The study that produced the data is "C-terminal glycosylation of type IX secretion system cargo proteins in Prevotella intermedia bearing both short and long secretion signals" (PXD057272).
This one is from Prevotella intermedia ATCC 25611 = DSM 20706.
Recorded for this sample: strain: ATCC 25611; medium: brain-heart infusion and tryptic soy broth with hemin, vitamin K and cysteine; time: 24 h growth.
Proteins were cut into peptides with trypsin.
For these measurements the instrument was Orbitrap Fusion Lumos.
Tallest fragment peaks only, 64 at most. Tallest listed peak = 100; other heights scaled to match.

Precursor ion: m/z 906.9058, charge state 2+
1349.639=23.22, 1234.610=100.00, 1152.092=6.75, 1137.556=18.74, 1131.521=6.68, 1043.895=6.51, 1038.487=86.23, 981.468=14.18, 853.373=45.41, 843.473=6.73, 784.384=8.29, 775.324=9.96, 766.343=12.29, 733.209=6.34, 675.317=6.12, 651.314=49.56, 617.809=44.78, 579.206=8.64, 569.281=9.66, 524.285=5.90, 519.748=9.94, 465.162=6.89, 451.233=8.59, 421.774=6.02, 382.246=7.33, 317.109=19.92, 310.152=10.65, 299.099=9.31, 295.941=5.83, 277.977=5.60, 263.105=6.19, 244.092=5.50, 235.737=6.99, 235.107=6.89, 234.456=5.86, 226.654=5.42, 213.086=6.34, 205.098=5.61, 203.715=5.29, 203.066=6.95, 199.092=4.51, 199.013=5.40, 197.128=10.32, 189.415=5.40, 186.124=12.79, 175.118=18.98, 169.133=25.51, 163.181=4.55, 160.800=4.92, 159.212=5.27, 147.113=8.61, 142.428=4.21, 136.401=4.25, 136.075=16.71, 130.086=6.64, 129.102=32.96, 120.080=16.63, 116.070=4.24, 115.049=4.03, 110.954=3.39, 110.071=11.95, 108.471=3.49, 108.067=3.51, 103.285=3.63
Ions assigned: 1234.610 y11, 1038.487 y9, 651.314 y5, 853.373 y7, 617.809 y11²⁺, 169.133 PV-CO internal, 1349.639 y12, 317.109 b4, 175.118 y1, 1137.556 y10, 120.080 immonium F, 981.468 y8, 186.124 GK internal, 766.343 y6, 197.128 PV internal, 775.324 b8, 519.748 y9²⁺, 569.281 y10²⁺, 299.099 b4-H2O, 579.206 b6, 451.233 y3, 382.246 PVGK internal, 203.066 SD internal, 235.107 DF-CO internal, 465.162 SDFD internal, 213.086 DP internal, 263.105 DF internal, 675.317 y12²⁺, 115.049 b2
Peptide: GGSDFDPVGKSDAEIM[+31.9898]R
Chance of being right: 90%
Elemental formula: C74H117N21O30S | Monoisotopic mass: 1811.7996 Da | Precursor mass error: -1.4 ppm | Explained intensity: 71% | Cleavages seen: 12 of 16